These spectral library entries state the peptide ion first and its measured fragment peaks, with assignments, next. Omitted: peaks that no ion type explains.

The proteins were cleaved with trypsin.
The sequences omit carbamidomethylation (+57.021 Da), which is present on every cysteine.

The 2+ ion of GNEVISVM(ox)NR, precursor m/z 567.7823
<peaks>
[86.097,999] immonium L/I
[155.044,205] b2-NH3
[172.071,655] b2
[175.119,358] y1
[284.088,275] b3-NH3
[301.114,871] b3
[383.157,163] b4-NH3
[400.181,216] b4
[535.267,165] y4
[558.300,321] y5-CH4SO
[622.297,774] y5
[671.384,507] y6-CH4SO
[735.381,918] y6
[834.450,311] y7
</peaks>
Estimated confidence: high, 99%

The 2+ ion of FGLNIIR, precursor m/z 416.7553
<peaks>
[86.097,851] immonium L/I
[87.056,26] immonium N
[120.081,999] immonium F
[143.118,55] int. GL-CO
[158.092,37] y1-NH3
[171.113,26] int. GL
[175.119,186] y1
[177.102,82] a2
[205.097,171] b2
[228.134,35] int. LN
[288.203,120] y2
[401.287,77] y3
[515.329,221] y4
[628.413,93] y5
[685.437,156] y6
</peaks>
Estimated confidence: high, 99%

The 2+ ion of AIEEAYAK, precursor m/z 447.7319
<peaks>
[84.045,58] immonium E-H2O
[84.081,210] immonium K-NH3
[86.097,955] immonium L/I
[102.055,109] immonium E
[129.102,440] y1-H2O
[130.086,103] y1-NH3
[136.076,375] immonium Y
[147.113,204] y1
[157.133,999] a2
[185.128,289] b2
[218.150,139] y2
[330.129,61] int. EEA
[381.212,63] y3
[452.249,114] y4
[581.292,112] y5
[692.322,65] y6-H2O
[710.335,246] y6
</peaks>
Estimated confidence: high, 99%

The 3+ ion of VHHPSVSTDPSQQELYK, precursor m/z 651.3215
<peaks>
[136.076,244] immonium Y
[147.112,515] y1
[235.118,165] int. HP
[237.134,291] b2
[310.177,316] y2
[356.182,172] b3-H2O
[374.192,797] b3
[480.728,286] b9^2
[488.247,192] y8-NH3^2
[496.754,908] y8^2
[657.345,249] b6
[680.361,188] y5
[808.413,215] y6
[895.454,412] y7
[960.452,495] b9
[975.488,471] y8-NH3
[992.499,999] y8
</peaks>
Estimated confidence: high, 99%